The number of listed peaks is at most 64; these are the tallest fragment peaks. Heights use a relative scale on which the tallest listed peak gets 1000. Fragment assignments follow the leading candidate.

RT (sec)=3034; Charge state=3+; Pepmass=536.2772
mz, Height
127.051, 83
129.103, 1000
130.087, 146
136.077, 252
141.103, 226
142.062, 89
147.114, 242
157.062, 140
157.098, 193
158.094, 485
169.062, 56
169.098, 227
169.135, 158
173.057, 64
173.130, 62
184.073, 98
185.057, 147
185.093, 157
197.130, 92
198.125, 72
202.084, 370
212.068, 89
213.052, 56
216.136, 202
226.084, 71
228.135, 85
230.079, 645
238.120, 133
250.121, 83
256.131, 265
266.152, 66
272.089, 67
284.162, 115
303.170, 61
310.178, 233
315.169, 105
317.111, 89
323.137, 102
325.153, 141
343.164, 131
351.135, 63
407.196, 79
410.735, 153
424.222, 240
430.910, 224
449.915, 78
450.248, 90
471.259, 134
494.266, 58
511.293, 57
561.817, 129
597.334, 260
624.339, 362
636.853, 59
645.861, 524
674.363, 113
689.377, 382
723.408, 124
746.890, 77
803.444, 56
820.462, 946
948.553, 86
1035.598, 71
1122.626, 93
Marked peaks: 147.114 y1, 310.178 y2, 424.222 y3, 624.339 y5, 723.408 y6, 820.462 y7, 410.735 y7 2+, 948.553 y8, 1035.598 y9, 1122.626 y10, 561.817 y10 2+, 597.334 y11 2+, 645.861 y12 2+, 430.910 y12 3+, 689.377 y13 2+, 746.890 y14 2+, 230.079 b2, 317.111 b3, 129.103 y1-H2O, 130.087 y1-NH3, 407.196 y3-NH3, 636.853 y12-H2O 2+, 212.068 b2-H2O, 202.084 a2, 141.103 int(PA-CO), 157.098 int(SP-CO), 169.098 int(PA), 169.135 int(PV-CO), 185.093 int(SP), 197.130 int(PV), 198.125 int(SK-H2O), 216.136 int(SK), 228.135 int(IN), 238.120 int(SPA-H2O), 256.131 int(SPA), 266.152 int(PVS-H2O), 284.162 int(PVS), 303.170 int(SSK), 315.169 int(SIN), 343.164 int(SPAS), 471.259 int(PASSK), 511.293 int(PVSIN), 136.077 Imm-Y
Peptide: (cam)-GDSPASSKPVSINYK [likely]; else GD(cam)SPASSKPVSINYK [unlikely]
Observed mass: 1605.810 Da

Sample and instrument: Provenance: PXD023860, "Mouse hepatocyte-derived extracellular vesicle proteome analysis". Species sampled: Mus musculus. The sample: strain: AML12; material: extracellular vesicles from hepatocyte conditioned medium; genotype: wild type; medium: serum-free medium; time: 48 h conditioning; extract: ultracentrifugation EV pellet. Protease for the digest: trypsin. Analysis was carried out on Q Exactive.